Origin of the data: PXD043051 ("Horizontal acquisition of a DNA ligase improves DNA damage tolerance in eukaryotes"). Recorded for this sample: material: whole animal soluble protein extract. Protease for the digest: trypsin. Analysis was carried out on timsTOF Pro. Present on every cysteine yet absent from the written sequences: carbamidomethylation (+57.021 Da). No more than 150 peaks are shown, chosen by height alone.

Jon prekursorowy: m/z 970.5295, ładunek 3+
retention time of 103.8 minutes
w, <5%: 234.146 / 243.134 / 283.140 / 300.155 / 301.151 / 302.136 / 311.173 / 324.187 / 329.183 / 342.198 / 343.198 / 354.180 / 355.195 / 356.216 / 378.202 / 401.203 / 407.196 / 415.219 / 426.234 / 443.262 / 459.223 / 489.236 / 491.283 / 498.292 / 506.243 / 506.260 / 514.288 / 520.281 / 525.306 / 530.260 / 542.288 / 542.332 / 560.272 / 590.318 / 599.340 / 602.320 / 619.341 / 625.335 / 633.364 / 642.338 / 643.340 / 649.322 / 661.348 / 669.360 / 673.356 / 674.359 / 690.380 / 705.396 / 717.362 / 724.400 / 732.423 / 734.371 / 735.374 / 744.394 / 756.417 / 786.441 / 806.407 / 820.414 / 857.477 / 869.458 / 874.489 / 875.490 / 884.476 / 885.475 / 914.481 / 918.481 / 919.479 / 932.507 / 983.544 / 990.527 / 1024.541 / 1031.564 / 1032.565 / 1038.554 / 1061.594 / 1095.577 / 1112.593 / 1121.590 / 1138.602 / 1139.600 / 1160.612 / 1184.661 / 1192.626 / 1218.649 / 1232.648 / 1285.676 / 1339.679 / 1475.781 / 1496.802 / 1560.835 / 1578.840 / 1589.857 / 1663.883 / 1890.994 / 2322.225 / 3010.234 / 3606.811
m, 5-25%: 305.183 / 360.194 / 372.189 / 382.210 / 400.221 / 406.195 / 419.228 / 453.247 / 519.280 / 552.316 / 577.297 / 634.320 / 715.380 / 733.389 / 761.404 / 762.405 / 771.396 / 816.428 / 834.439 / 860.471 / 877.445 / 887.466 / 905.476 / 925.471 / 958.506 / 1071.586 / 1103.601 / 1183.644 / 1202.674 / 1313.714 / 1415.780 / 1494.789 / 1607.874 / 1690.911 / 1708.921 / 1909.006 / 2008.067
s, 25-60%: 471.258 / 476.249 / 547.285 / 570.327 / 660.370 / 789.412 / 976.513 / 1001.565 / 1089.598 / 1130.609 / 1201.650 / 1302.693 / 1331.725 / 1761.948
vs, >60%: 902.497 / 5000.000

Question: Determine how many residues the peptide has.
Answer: 29 residues.

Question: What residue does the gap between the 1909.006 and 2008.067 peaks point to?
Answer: The difference is 99.061, which corresponds to valine (V), residue mass 99.068.

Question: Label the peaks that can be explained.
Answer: 234.15 = y2, 305.18 = y3, 419.23 = y4, 476.25 = y5, 547.29 = y6, 660.37 = y7, 789.41 = y8, 902.50 = y9, 1001.57 = y10, 1130.61 = y11, 1201.65 = y12, 1302.69 = y13, 1415.78 = y14, 1578.84 = y15, 329.18 = b4, 400.22 = b5, 471.26 = b6, 570.33 = b7, 733.39 = b8, 834.44 = b9, 905.48 = b10, 976.51 = b11, 1089.60 = b12, 1202.67 = b13, 1331.73 = b14, 1494.79 = b15, 1607.87 = b16, 1708.92 = b17, 1909.01 = b19, 2008.07 = b20, 459.22 = y5-NH3, 530.26 = y6-NH3, 771.40 = y8-H2O, 1112.59 = y11-H2O, 1183.64 = y12-H2O, 1285.68 = y13-NH3, 1560.84 = y15-H2O, 2322.23 = y22-H2O, 311.17 = b4-H2O, 382.21 = b5-H2O, 453.25 = b6-H2O, 552.32 = b7-H2O, 715.38 = b8-H2O, 816.43 = b9-H2O, 887.47 = b10-H2O, 958.51 = b11-H2O, 1071.59 = b12-H2O, 1313.71 = b14-H2O, 1589.86 = b16-H2O, 1690.91 = b17-H2O, 1761.95 = b18-H2O, 1890.99 = b19-H2O, 443.26 = a6, 542.33 = a7, 705.40 = a8, 243.13 = int(LE), 300.16 = int(AEV), 301.15 = int(GATA), 302.14 = int(TAE), 343.20 = int(TAAV), 356.22 = int(ILE), 360.19 = int(YLT-H2O), 378.20 = int(YLT), 401.20 = int(TAEV), 407.20 = int(YTAA), 415.22 = int(LTAE), 519.28 = int(ILEY), 520.28 = int(ILEY)+i

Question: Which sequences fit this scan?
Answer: VGATAAVYTAAILEYLTAEVLELAGNASK
How sure: almost certain, 99%

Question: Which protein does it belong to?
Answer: Histone H2A (EDS130_LOCUS3061, A0A813QF60, Adineta ricciae), residues 507 to 535; number of other genes with the same peptide: 8.

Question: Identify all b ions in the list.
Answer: b4, b5, b6, b7, b8, b9, b10, b11, b12, b13, b14, b15, b16, b17, b19 and b20.

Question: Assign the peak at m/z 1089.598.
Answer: m/z 1089.598 is b12: the first 12 residues (VGATAAVYTAAI), charge 1+.

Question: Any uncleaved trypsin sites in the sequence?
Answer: It has none.